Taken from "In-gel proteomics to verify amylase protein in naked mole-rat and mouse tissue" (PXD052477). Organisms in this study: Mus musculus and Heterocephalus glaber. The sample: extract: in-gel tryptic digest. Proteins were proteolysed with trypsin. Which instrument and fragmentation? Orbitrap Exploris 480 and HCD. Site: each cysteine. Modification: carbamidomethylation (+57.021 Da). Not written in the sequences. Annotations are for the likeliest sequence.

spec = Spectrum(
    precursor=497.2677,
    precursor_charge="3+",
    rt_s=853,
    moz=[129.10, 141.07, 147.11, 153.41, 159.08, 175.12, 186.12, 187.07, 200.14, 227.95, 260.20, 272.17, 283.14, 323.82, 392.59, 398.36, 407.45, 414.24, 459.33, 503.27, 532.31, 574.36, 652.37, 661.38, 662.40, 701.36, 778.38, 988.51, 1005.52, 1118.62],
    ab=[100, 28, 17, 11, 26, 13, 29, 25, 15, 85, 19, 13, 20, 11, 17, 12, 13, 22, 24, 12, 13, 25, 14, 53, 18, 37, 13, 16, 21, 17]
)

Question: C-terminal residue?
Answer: Lysine, K.

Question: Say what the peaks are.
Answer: 129.10 y1-H2O+, 147.11 y1+, 159.08 a2+, 186.12 internal-GK, 187.07 b2+, 260.20 y2+, 414.24 internal-DGKI, 459.33 y4+, 503.27 y9++, 574.36 y5+, 652.37 y12++, 661.38 y6+, 1005.52 y9+

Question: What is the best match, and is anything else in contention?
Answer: ADGKISEQSDAKLK
Estimated probability: 99%
Alternative assignments: none